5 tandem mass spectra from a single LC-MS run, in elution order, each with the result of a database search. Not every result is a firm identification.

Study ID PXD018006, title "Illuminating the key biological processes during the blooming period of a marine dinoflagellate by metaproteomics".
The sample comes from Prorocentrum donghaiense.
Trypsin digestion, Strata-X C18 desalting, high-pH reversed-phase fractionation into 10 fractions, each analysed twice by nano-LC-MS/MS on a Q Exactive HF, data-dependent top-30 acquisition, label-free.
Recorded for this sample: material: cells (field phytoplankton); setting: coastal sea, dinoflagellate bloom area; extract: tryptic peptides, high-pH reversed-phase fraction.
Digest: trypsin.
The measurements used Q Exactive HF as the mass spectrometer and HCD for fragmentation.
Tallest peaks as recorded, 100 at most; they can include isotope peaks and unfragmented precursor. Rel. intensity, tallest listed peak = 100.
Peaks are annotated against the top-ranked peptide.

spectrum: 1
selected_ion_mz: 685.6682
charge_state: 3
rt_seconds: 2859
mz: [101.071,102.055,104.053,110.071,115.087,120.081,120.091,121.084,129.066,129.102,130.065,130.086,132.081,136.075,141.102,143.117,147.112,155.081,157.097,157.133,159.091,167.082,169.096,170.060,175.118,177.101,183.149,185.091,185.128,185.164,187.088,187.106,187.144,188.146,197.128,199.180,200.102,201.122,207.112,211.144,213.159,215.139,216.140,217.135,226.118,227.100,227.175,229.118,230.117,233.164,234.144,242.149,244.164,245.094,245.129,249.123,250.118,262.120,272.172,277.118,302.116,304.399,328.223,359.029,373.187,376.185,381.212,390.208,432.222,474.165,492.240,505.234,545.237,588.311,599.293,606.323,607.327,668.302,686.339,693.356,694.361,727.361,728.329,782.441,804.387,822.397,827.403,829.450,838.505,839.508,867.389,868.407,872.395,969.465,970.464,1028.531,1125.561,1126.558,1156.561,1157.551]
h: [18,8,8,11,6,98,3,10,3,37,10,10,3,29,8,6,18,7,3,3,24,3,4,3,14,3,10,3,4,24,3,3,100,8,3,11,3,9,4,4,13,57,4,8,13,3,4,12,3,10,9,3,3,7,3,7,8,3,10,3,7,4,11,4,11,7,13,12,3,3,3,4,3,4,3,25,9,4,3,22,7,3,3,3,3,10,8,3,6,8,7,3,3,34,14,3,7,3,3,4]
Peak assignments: 147.112 y1, 234.144 y2, 381.212 y3, 606.323 y5, 693.356 y6, 822.397 y7, 969.465 y8, 1125.561 y10, 215.139 b2, 328.223 b3, 129.102 y1-H2O, 130.086 y1-NH3, 492.240 y4-NH3, 588.311 y5-H2O, 804.387 y7-H2O, 197.128 b2-H2O, 187.144 a2, 155.081 int GP, 157.097 int GV, 167.082 int SP-H2O, 185.091 int SP, 199.180 int II-CO, 226.118 int PQ, 227.175 int II, 245.094 int PM(ox), 249.123 int FE-CO, 277.118 int FE, 302.116 int GPM(ox), 373.187 int PQF, 376.185 int VFE, 101.071 Q immonium, 102.055 E immonium, 104.053 M immonium, 120.081 F immonium, 159.091 W immonium, 121.084 F immonium+i, 188.146 a2+i, 216.140 b2+i, 607.327 y5+i, 694.361 y6+i, 970.464 y8+i, 1126.558 y10+i
Likeliest peptide: TIIWN(deam)GPM(ox)GVFESPQFSK 90%
Modified residues: deamidation on N5 and oxidation on M8

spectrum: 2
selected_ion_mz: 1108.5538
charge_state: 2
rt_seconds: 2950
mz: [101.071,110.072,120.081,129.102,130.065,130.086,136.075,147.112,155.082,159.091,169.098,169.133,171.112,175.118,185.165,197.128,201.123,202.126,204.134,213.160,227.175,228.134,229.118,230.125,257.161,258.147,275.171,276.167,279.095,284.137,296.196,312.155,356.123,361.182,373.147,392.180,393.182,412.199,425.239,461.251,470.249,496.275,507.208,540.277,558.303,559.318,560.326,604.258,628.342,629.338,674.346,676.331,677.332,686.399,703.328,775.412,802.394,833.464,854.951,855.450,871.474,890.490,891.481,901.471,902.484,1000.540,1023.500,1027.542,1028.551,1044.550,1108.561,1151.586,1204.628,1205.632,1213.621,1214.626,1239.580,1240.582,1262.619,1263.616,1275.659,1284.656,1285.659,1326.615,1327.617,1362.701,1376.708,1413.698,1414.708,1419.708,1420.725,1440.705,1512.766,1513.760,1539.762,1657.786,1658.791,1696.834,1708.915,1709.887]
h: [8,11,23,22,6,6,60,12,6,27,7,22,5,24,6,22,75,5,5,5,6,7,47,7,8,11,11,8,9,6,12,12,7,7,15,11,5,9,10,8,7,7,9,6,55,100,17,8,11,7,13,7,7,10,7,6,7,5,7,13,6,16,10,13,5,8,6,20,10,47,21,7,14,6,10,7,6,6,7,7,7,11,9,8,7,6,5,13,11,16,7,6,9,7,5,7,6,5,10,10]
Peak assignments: 175.118 y1, 361.182 y3, 628.342 y6, 1023.500 y9, 229.118 b2, 392.180 b3, 676.331 b6, 201.123 a2, 228.134 int GIG, 258.147 int LSG, 120.081 F immonium, 136.075 Y immonium, 202.126 a2+i, 393.182 b3+i, 677.332 b6+i
Likeliest peptide: DLYANVVLSGGTTM(ox)FPGIGER with an M+3 precursor 35%

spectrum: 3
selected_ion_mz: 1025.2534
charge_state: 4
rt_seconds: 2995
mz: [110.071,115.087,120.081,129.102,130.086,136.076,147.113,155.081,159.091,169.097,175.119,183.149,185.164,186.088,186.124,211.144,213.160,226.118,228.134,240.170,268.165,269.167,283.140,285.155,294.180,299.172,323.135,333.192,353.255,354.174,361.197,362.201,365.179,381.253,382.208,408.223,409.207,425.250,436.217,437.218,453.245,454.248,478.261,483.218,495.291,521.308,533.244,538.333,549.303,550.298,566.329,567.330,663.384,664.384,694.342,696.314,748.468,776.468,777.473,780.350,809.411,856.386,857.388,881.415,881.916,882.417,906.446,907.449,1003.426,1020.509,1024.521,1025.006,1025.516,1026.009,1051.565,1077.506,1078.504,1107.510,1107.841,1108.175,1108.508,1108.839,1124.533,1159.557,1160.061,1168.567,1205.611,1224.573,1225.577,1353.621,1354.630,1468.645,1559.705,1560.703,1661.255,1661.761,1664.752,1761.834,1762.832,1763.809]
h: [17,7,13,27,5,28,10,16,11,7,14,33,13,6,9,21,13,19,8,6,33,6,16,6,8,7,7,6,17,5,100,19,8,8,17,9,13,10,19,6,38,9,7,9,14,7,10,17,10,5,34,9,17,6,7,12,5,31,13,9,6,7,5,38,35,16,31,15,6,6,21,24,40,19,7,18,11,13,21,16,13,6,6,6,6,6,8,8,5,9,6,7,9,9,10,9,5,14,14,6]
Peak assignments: 175.119 y1, 361.197 y2, 533.244 y4, 696.314 y5, 906.446 y7, 1020.509 y8, 1077.506 y9, 1224.573 y10, 1353.621 y11, 1468.645 y12, 1664.752 y14, 1761.834 y15, 881.415 y15^2, 1159.557 y21^2, 1107.510 y30^3, 211.144 b2, 268.165 b3, 381.253 b4, 495.291 b5, 566.329 b6, 663.384 b7, 776.468 b8, 478.261 b5-NH3, 549.303 b6-NH3, 183.149 a2, 240.170 a3, 353.255 a4, 538.333 a6, 748.468 a8, 155.081 int PG, 169.097 int AP, 186.088 int NA, 186.124 int GK, 226.118 int PQ, 228.134 int LN, 283.140 int NAP, 285.155 int GLN, 294.180 int PPV, 299.172 int LNA, 354.174 int PQGA, 382.208 int PGLN, 409.207 int PPVD, 453.245 int PGLNA, 483.218 int PQGAE, 550.298 int PGLNAP, 110.071 H immonium, 120.081 F immonium, 136.076 Y immonium, 159.091 W immonium, 269.167 b3+i, 362.201 y2+i, 454.248 int PGLNA+i, 567.330 b6+i, 664.384 b7+i, 777.473 b8+i, 881.916 y15^2+i, 882.417 y15^2+2i, 907.449 y7+i, 1078.504 y9+i, 1107.841 y30^3+i, 1108.175 y30^3+2i, 1108.508 y30^3+3i, 1160.061 y21^2+i, 1225.577 y10+i, 1354.630 y11+i, 1762.832 y15+i
Likeliest peptide: IPGLNAPIPQGAEYGYHAGGWGKPPVDEFGNPLYGDWR with an M+2 precursor 95%
Modified residues: none

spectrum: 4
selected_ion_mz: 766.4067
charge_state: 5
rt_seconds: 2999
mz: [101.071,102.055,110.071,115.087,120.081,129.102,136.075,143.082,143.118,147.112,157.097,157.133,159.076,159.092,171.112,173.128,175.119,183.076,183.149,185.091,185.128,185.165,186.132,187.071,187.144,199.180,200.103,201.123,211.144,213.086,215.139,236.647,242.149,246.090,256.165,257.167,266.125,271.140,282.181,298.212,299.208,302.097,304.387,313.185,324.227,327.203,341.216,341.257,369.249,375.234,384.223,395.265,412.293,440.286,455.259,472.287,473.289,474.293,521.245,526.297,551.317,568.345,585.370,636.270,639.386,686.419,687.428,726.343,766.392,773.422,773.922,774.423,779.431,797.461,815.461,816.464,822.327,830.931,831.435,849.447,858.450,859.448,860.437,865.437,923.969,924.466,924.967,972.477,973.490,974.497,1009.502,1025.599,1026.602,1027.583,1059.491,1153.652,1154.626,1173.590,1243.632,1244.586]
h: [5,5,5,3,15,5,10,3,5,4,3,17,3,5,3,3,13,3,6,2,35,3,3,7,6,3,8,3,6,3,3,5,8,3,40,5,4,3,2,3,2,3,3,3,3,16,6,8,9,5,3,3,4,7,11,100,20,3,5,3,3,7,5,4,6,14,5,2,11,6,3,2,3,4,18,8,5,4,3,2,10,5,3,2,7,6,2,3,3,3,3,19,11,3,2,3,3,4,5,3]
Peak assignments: 175.119 y1, 375.234 y3, 472.287 y4, 236.647 y4^2, 585.370 y5, 686.419 y6, 815.461 y7, 1025.599 y9, 1153.652 y10, 773.422 y14^2, 830.931 y15^2, 923.969 y17^2, 185.128 b2, 256.165 b3, 369.249 b4, 440.286 b5, 568.345 b6, 639.386 b7, 849.447 b17^2, 455.259 y4-NH3, 551.317 b6-NH3, 157.133 a2, 341.257 a4, 412.293 a5, 115.087 int AA-CO, 129.102 int VG-CO, 143.082 int AA, 143.118 int AV-CO, 157.097 int VG, 159.076 int GT, 171.112 int AV, 173.128 int VT-CO, 183.149 int PI-CO, 185.091 int PS, 187.071 int GE, 187.144 int TI-CO, 200.103 int AQ, 201.123 int VT, 211.144 int PI, 215.139 int TI, 266.125 int HQ, 271.140 int AQA, 302.097 int GED, 313.185 int LAQ, 327.203 int AALA, 341.216 int IAVG, 384.223 int ALAQ, 101.071 Q immonium, 102.055 E immonium, 110.071 H immonium, 120.081 F immonium, 186.132 b2+i, 257.167 b3+i, 473.289 y4+i, 474.293 y4+2i, 687.428 y6+i, 773.922 y14^2+i, 774.423 y14^2+2i, 816.464 y7+i, 831.435 y15^2+i, 924.466 y17^2+i, 924.967 y17^2+2i, 1026.602 y9+i
Likeliest peptide: LAALAQAGTIFVTTHDSIAVGEDGPTHQPIETIPSLR with an M+1 precursor 99%
Modified residues: none

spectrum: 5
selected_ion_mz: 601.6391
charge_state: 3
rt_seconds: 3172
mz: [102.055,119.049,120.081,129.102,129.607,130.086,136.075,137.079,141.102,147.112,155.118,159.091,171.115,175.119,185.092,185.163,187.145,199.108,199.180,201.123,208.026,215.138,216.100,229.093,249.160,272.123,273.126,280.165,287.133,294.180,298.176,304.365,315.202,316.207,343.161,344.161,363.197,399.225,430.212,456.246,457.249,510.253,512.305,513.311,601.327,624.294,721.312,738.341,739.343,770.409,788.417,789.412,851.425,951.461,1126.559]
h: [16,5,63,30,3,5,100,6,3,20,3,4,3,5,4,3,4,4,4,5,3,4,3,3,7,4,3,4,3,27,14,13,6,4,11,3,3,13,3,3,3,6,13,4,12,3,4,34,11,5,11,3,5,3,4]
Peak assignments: 147.112 y1, 294.180 y2, 510.253 y4, 624.294 y5, 738.341 y6, 851.425 y7, 199.108 b2, 399.225 b4, 512.305 b5, 788.417 b7, 129.102 y1-H2O, 130.086 y1-NH3, 721.312 y6-NH3, 770.409 b7-H2O, 171.115 a2, 185.092 int PS, 201.123 int SL, 229.093 int NN, 280.165 int PSL-H2O, 298.176 int PSL, 102.055 E immonium, 120.081 F immonium, 136.075 Y immonium, 137.079 Y immonium+i, 513.311 b5+i, 739.343 y6+i
Likeliest peptide: TPSLIFEYINNTDFK with an M+1 precursor 99%
Modified residues: none